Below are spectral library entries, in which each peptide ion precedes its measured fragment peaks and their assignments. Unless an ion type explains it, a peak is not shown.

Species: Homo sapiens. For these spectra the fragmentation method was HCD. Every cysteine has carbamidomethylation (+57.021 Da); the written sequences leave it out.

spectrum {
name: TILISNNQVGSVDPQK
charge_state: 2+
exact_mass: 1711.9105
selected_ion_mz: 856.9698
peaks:
129.1031 | 4 y1-H2O
147.1135 | 5 y1
187.1447 | 55 a2
199.1813 | 18 internal IL-CO
202.0831 | 1 internal SN
215.1398 | 89 b2
226.1189 | 13 internal PQ
227.1763 | 8 internal IL
243.1089 | 1 internal NQ
257.1623 | 1 y2-H2O
258.1468 | 2 y2-NH3
275.1719 | 3 y2
310.2139 | 5 b3-H2O
328.2242 | 100 b3
342.1806 | 1 internal NQV
354.2130 | 3 y3-H2O
357.1519 | 2 internal NNQ
372.2254 | 84 y3
413.3124 | 6 a4
429.2115 | 2 internal ISNN
441.3092 | 9 b4
444.1843 | 6 internal SNNQ
469.2420 | 2 y4-H2O
487.2527 | 31 y4
528.3425 | 2 b5
586.3181 | 5 y5
636.8173 | 5 y12++
673.3527 | 16 y6
684.8452 | 2 y13-NH3++
693.3585 | 4 y13++
693.8591 | 4 y13++ isotope
712.3649 | 2 y7-H2O
713.3438 | 1 y7-NH3
730.3750 | 68 y7
741.3875 | 7 y14-NH3++
749.8969 | 2 y14++
829.4435 | 29 y8
867.4645 | 5 b8-NH3
884.4874 | 2 b8
940.4790 | 6 y9-NH3
957.5103 | 11 y9
966.5280 | 5 b9-NH3
983.5512 | 2 b9
1071.5480 | 19 y10
1168.5602 | 5 y11-NH3
1185.5922 | 20 y11
1255.5948 | 12 y12-NH3
1272.6230 | 90 y12
1368.6929 | 6 y13-NH3
1385.7102 | 23 y13
}
Confidence: 0.99

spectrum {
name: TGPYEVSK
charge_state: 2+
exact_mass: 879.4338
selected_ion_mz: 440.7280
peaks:
127.0878 | 9 internal GP-CO
129.1036 | 8 y1-H2O
130.0871 | 7 y1-NH3
131.0828 | 24 a2
136.0766 | 5 imm(Y)
147.1140 | 8 y1
155.0819 | 4 internal GP
159.0777 | 21 b2
233.1301 | 24 internal PY-CO
234.1464 | 26 y2
261.1241 | 10 internal PY
293.1152 | 8 internal YE
333.2155 | 10 y3
361.6922 | 100 y6++
390.1663 | 9 internal PYE
444.2524 | 4 y4-H2O
462.2604 | 28 y4
489.2391 | 5 internal PYEV
625.3249 | 68 y5
722.3796 | 47 y6
779.4009 | 25 y7
}
Confidence: 0.99